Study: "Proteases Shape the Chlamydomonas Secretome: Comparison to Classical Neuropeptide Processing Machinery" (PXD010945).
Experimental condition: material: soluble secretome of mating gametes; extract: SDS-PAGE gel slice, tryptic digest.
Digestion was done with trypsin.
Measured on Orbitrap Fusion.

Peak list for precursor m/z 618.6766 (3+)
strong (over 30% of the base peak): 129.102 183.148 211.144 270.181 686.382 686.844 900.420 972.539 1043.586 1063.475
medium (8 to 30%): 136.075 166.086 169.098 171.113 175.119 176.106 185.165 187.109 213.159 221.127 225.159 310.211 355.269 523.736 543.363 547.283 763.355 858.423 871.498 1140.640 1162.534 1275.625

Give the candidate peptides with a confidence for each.
#1 LGVLVPLVYHTDVESGR (0.99)

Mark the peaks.
686.844 y12(2+) | 270.181 b3 | 211.144 internal PL | 900.420 y8 | 1063.475 y9 | 183.148 internal PL-CO | 175.119 y1 | 763.355 y7 | 310.211 internal LVP | 136.075 imm. Y | 547.283 y5 | 1162.534 y10 | 185.165 internal VL-CO | 171.113 b2 | 1275.625 y11 | 523.736 y9-NH3(2+) | 213.159 internal VL

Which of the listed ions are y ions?
y1, y5, y7, y8, y9, y10, y11 and y12.